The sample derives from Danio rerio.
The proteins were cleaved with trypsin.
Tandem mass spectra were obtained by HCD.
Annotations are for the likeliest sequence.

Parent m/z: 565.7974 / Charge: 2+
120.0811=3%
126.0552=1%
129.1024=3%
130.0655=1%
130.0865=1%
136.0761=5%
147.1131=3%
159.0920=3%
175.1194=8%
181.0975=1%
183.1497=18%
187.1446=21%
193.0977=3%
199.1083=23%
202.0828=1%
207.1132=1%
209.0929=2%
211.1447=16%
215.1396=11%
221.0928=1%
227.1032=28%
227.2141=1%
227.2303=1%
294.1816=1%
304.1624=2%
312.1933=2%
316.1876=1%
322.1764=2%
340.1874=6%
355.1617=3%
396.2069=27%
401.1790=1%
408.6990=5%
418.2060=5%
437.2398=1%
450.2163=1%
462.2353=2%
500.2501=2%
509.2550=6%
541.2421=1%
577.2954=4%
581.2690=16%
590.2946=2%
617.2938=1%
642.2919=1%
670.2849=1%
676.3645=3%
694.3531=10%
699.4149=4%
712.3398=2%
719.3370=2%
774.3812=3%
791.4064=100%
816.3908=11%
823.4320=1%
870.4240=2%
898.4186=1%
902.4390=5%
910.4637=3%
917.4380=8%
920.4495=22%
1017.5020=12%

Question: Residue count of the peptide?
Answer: Peptide length = 9 residues.

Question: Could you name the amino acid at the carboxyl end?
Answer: Arginine [R].

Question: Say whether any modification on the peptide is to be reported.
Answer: No.

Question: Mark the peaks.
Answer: y1+ +R (175.1194), y2+ +E (304.1624), y3+ +N (418.2060), y4+ +Y (581.2690), y5+ +L (694.3531), y6+ +P (791.4064), y6++ (396.2069), y7+ +E (920.4495), y8+ +P (1017.5020), y8++ (509.2550), b2+ +LP (211.1447), b3+ +E (340.1874), b4+ +P (437.2398), y3-NH3+ (401.1790), y6-NH3+ (774.3812), y7-H2O+ (902.4390), y8-H2O++ (500.2501), b3-H2O+ (322.1764), a2+ (183.1497), a3+ (312.1933), internal PE-CO (199.1083), internal PE-H2O (209.0929), internal PE (227.1032), internal PLYNE (617.2938), immonium Y (136.0761)

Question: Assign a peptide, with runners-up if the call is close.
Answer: LPEPLYNER
Reliability: 99%
Close rivals: none close
Probably co-isolated: TLTPEQWEK, 2+, precursor 566.29. Ions: y1+ (147.1131), b2+ (215.1396), b3+ (316.1876), y3+ (462.2353), y4+ (590.2946), y5+ (719.3370), y6+ (816.3908), y7+ (917.4380)